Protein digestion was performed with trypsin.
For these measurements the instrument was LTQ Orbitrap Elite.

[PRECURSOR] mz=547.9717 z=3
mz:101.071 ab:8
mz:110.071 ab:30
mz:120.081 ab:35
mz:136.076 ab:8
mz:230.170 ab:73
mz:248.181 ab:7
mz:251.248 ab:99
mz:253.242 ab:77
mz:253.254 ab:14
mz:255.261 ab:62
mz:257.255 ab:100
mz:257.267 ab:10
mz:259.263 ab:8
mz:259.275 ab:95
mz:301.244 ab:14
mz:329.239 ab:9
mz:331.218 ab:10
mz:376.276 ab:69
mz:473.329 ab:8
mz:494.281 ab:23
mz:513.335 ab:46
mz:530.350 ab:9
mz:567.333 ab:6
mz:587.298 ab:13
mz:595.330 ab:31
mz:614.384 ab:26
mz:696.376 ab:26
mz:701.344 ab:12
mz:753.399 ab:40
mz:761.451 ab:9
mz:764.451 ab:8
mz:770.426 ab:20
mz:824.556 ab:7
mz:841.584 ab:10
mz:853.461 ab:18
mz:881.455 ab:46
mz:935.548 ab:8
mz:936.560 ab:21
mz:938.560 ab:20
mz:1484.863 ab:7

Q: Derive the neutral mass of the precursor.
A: A neutral mass of 1640.893 Da follows from (m/z − 1.00728) × 3.

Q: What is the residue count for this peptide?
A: Residues: 10.

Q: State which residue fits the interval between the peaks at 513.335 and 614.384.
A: The observed gap, 101.049, agrees with the residue mass of threonine (T), 101.048.

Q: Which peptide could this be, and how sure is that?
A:
* (+229.16)-TYTTGQFTHK(+229.16) [99%]

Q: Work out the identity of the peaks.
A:
| m/z | ion |
|---|---|
| 376.276 | y1 |
| 513.335 | y2 |
| 614.384 | y3 |
| 761.451 | y4 |
| 331.218 | b1 |
| 494.281 | b2 |
| 595.330 | b3 |
| 696.376 | b4 |
| 753.399 | b5 |
| 881.455 | b6 |
| 567.333 | a3 |
| 853.461 | a6 |
| 101.071 | Imm-Q |
| 110.071 | Imm-H |
| 120.081 | Imm-F |
| 136.076 | Imm-Y |
| 230.170 | tag ion |

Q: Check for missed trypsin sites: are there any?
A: Zero missed sites.